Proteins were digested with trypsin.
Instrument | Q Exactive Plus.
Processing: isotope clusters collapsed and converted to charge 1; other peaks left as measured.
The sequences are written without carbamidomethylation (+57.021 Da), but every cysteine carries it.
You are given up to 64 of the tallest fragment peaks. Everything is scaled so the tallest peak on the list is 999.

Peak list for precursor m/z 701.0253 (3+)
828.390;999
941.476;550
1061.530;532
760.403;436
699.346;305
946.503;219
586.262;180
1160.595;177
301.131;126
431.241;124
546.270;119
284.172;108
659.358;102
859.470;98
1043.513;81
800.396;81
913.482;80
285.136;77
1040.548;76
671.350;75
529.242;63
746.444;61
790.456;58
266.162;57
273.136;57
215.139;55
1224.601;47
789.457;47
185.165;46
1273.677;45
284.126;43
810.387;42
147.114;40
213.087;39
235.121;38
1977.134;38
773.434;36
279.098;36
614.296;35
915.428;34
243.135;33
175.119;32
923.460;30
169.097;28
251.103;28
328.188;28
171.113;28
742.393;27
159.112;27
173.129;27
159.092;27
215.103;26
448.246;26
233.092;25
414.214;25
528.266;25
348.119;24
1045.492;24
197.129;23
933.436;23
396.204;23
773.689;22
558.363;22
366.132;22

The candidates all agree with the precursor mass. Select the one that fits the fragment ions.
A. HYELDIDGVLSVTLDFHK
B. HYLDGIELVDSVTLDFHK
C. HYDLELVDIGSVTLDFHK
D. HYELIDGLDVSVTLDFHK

B
A count of matched b and y ions gives 10 for A, 19 for B, 11 for C and 14 for D.

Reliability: almost certain, 99%
Assigned peaks: 828.390 b7+; 941.476 b8+; 1061.530 y9+; 760.403 y6+; 699.346 b6+; 946.503 y8+; 586.262 b5+; 1160.595 y10+; 301.131 b2+; 431.241 y3+; 546.270 y4+; 284.172 y2+; 659.358 y5+; 859.470 y7+; 1043.513 y9-H2O+; 800.396 a7+; 913.482 a8+; 285.136 internal FH; 1040.548 b9+; 671.350 a6+; 529.242 b4+; 266.162 y2-H2O+; 273.136 a2+; 215.139 internal TL; 1224.601 b11-H2O+; 1273.677 y11+; 810.387 b7-H2O+; 147.114 y1+; 243.135 internal IE; 923.460 b8-H2O+; 328.188 internal LVD; 171.113 internal GI; 742.393 y6-H2O+; 215.103 internal VD; 414.214 b3+; 528.266 y4-H2O+; 197.129 internal TL-H2O; 396.204 b3-H2O+